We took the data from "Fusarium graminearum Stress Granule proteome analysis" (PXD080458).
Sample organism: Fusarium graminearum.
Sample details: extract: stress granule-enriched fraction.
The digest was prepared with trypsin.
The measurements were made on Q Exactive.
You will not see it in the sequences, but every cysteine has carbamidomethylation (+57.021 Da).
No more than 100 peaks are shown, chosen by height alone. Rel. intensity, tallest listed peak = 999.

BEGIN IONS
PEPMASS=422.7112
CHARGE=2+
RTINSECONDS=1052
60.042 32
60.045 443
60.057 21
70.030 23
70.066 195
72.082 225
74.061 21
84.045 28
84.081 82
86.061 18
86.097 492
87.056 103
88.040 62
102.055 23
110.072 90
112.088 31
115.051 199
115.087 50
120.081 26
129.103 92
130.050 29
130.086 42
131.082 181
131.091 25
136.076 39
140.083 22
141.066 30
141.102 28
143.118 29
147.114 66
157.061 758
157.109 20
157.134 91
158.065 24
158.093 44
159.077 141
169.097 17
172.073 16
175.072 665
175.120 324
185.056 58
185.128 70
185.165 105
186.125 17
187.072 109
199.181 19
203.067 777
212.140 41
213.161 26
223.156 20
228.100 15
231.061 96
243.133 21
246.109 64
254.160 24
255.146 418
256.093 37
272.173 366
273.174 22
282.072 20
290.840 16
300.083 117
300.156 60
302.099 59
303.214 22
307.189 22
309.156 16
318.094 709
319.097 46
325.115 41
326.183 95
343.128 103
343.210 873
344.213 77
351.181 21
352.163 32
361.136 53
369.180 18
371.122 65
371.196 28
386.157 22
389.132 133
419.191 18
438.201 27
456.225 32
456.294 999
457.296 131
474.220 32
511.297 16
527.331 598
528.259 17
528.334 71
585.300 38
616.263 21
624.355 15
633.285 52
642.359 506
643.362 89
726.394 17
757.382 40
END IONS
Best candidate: SDDALAPR 0.99
PTMs: none
Calculated mass: 843.4086 Da
Explained intensity: 74%
Bonds covered: 7 of 7
Protein's organism: Gibberella zeae
Measured neutral mass: 843.408 Da
Order taken from the database: none
Fragment matches:
mz,ion
60.045,a1
70.066,imm P
86.097,imm L/I
88.040,imm D
112.088,imm R-NH3
141.102,internal-AP-CO
157.109,y1-H2O
157.134,internal-AL-CO
158.093,y1-NH3
159.077,internal-DA-CO
169.097,internal-AP
175.072,a2
175.120,y1
185.056,b2-H2O
185.128,internal-AL
187.072,internal-DA
203.067,b2
231.061,internal-DD
254.160,y2-H2O
255.146,y2-NH3
272.173,y2
273.174,y2 M+1
300.083,b3-H2O
300.156,internal-DAL
302.099,internal-DDA
318.094,b3
319.097,b3 M+1
326.183,y3-NH3
343.210,y3
344.213,y3 M+1
361.136,a4
371.122,b4-H2O
371.196,internal-DALA
389.132,b4
456.294,y4
457.296,y4 M+1
527.331,y5
528.334,y5 M+1
642.359,y6
643.362,y6 M+1
757.382,y7